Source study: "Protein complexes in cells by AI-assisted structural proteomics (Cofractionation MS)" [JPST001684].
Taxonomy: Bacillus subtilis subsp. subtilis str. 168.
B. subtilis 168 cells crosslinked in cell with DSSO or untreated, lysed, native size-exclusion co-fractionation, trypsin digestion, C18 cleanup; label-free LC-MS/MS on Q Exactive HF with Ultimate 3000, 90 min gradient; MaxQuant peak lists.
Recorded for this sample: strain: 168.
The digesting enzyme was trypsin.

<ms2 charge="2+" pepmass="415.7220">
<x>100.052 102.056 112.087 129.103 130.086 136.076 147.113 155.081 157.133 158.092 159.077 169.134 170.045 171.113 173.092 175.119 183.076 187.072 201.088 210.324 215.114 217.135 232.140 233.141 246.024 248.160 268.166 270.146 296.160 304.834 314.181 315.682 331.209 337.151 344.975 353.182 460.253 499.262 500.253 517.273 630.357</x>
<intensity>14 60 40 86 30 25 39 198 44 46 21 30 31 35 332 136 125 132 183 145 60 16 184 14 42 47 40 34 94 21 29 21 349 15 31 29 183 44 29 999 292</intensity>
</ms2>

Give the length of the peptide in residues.
8 residues.

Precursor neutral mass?
829.429 Da, obtained as 2 × (m/z − 1.00728).

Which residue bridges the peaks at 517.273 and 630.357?
Delta = 113.084; match: leucine or isoleucine (L/I) (residue mass 113.084).

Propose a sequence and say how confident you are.
EALGEVGR
P(correct): 99%
Other possibilities: none in contention

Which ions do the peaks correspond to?
102.056 is a1 | 112.087 is imm(R-NH3) | 158.092 is y1-NH3 | 159.077 is internal GE-CO | 171.113 is internal LG | 173.092 is a2 | 175.119 is y1 | 183.076 is b2-H2O | 187.072 is internal GE | 201.088 is b2 | 215.114 is y2-NH3 | 232.140 is y2 | 296.160 is b3-H2O | 314.181 is y3-NH3 | 315.682 is y6++ | 331.209 is y3 | 353.182 is b4-H2O | 460.253 is y4 | 499.262 is y5-H2O | 517.273 is y5 | 630.357 is y6